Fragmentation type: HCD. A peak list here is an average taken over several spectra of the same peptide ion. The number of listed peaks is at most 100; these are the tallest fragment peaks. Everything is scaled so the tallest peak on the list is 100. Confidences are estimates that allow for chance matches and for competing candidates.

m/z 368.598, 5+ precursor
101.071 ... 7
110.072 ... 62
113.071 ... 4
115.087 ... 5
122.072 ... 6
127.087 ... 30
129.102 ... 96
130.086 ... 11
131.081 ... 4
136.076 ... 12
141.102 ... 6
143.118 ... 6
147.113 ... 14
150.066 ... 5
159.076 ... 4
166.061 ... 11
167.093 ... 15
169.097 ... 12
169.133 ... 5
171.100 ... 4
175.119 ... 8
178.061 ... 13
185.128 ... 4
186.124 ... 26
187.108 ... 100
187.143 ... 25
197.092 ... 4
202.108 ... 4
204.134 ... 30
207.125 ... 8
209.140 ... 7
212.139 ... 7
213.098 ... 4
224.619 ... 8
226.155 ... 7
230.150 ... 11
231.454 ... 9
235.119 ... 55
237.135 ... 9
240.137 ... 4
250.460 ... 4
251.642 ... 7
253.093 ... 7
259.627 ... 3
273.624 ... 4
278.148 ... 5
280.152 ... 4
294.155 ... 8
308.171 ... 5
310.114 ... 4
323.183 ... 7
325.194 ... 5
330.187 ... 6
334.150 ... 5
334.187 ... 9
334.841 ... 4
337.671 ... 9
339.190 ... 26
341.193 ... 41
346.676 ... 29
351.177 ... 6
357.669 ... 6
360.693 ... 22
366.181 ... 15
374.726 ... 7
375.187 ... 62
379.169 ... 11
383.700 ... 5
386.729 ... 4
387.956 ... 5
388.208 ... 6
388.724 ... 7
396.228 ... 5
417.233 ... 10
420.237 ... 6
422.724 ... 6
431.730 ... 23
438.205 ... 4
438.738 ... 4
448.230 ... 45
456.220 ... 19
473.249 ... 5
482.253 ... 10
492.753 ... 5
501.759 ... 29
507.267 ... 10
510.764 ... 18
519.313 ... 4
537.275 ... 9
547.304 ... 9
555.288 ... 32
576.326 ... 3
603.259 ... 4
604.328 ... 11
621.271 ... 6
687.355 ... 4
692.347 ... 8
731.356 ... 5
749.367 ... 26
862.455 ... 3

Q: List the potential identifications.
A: [Carbamyl]-TKPHVNVGTIGHVDHGK - very high, 98%

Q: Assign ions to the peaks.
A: 187.108: y2-NH3 | 129.102: y1-H2O | 110.072: imm(H) | 375.187: y7++ | 235.119: internal PH | 448.230: internal PHVN | 341.193: y3 | 555.288: y5 | 204.134: y2 | 501.759: y10-H2O++ | 346.676: y6++ | 749.367: y7 | 186.124: y2-H2O | 431.730: y8++ | 360.693: b6++ | 456.220: y4 | 510.764: y10++ | 366.181: y7-H2O++ | 147.113: y1 | 604.328: internal PHVNVG | 130.086: y1-NH3 | 507.267: b4 | 482.253: y9++ | 337.671: y6-H2O++ | 537.275: y5-H2O | 334.187: internal PHV | 547.304: internal PHVNV | 237.135: internal HV | 231.454: y6+++ | 207.125: internal PH-CO | 294.155: internal GHV | 692.347: y6 | 226.155: internal KP | 209.140: internal HV-CO | 253.093: internal DH | 323.183: y3-H2O | 351.177: internal HVN | 422.724: y8-H2O++ | 731.356: y7-H2O | 308.171: internal IGH | 473.249: y9-H2O++ | 278.148: y5++ | 159.076: internal GT | 131.081: internal GT-CO | 250.460: y7+++ | 438.205: y4-H2O | 438.738: b8++ | 171.100: y3++ | 310.114: internal DHG | 862.455: y8

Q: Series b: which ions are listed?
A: b4, b6 and b8.